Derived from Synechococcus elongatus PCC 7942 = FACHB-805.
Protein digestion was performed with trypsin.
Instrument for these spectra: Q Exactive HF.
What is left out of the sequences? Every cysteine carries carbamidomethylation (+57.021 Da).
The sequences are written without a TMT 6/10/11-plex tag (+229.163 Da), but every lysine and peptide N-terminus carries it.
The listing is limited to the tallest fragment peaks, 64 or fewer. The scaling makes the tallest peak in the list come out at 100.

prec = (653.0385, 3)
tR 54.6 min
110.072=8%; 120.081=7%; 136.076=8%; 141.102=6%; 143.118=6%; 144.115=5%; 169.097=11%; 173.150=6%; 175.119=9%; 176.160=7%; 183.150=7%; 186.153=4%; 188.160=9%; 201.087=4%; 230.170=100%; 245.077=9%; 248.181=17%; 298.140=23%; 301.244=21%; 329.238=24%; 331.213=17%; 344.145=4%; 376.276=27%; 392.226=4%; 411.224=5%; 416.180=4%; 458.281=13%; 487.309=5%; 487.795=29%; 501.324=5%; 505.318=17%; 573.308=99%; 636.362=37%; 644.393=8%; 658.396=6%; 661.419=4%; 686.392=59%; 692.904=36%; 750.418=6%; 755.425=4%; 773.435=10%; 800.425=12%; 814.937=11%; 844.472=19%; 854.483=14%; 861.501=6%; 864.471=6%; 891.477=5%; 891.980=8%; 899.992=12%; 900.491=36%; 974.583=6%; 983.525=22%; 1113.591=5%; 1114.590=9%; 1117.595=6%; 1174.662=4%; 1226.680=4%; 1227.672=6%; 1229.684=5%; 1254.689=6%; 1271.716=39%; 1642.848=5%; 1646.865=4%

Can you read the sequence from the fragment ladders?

Converting the precursor at m/z 653.0385 (3+) to neutral mass gives 1956.094 Da.

y ladder as read from the C-terminus, with water plus a proton (19.018) as the base:
y1 376.276: +357.258 = K(+229.16)
y2 505.318: +129.042 = E
y3 661.419: +156.101 = R
y5 861.501: +200.082 = a mass that would fit A + E
y6 974.583: +113.082 = L/I
y8 1174.662: +200.079 = a mass that would fit A + E
y9 1271.716: +97.054 = P
MH+ - last y ion: 685.38 = an unassigned stretch

Beginning at a proton (1.007), read the b ions from the N-terminus:
b1 329.238: +328.231 = V with the terminal +229.16
b2 458.281: +129.043 = E
b3 573.308: +115.027 = D
b4 686.392: +113.084 = L/I
b6 854.483: +168.091 = a mass that would fit A + P
b7 983.525: +129.042 = E

Across the two ladders, b 854.483 to the complement of y 1174.662: 71.04 = A

Partial sequence: VEDLPAEL[200.082]REK. Leu and Ile weigh the same, so both are written L.

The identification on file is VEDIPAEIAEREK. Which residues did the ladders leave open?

Gap 200.082 -> AE (200.080)
Calculated mass 1956.093 Da; observed 1956.094 Da.

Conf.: very strong
Explained peaks:
* 141.102 = int(PA-28)
* 169.097 = int(PA)
* 201.087 = int(AE)
* 230.170 = cleaved tag
* 245.077 = int(ED)
* 298.140 = int(PAE)
* 301.244 = a1
* 329.238 = b1
* 331.213 = y3^2+
* 376.276 = y1
* 411.224 = int(IPAE)
* 458.281 = b2
* 487.309 = y2-18
* 487.795 = y6^2+
* 505.318 = y2
* 573.308 = b3
* 636.362 = y9^2+
* 644.393 = y3-17
* 658.396 = a4
* 661.419 = y3
* 686.392 = b4
* 692.904 = y10^2+
* 750.418 = y11^2+
* 773.435 = y4-17
* 814.937 = y12^2+
* 844.472 = y5-17
* 854.483 = b6
* 861.501 = y5
* 974.583 = y6
* 983.525 = b7
* 1174.662 = y8
* 1254.689 = y9-17
* 1271.716 = y9